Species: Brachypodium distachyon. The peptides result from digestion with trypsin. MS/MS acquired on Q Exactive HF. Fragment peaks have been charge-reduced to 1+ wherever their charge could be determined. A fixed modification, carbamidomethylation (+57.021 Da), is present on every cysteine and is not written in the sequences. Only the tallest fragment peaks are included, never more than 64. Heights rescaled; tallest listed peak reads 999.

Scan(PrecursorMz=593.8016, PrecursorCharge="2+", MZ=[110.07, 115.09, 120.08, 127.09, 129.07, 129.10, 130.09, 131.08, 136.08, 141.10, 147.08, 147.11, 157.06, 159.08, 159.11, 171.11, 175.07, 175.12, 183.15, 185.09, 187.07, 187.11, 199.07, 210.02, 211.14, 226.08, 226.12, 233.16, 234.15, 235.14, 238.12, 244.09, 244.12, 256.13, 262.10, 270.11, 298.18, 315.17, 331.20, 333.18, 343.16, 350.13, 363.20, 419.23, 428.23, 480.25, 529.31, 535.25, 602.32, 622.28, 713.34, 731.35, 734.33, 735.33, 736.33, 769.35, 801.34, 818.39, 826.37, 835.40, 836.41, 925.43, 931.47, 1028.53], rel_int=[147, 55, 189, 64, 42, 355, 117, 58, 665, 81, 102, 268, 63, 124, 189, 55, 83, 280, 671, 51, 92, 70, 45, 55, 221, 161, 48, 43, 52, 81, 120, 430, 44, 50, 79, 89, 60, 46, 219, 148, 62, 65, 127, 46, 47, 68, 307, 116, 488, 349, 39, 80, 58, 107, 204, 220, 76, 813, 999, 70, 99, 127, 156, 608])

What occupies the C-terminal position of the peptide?
It is lysine (K).

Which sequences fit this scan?
ASPISEPSSPSK (near certain)

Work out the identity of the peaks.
{"y1-H2O": 129.10, "y1-NH3": 130.09, "a2": 131.08, "y1": 147.11, "b2": 159.08, "y2": 234.15, "b3-H2O": 238.12, "b3": 256.13, "internal SPI": 298.18, "y3": 331.20, "y6": 602.32, "y7-H2O": 713.34, "y7": 731.35, "y8": 818.39, "y9": 931.47, "y10": 1028.53}

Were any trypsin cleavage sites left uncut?
No, none.

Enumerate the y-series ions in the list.
y1, y2, y3, y6, y7, y8, y9 and y10.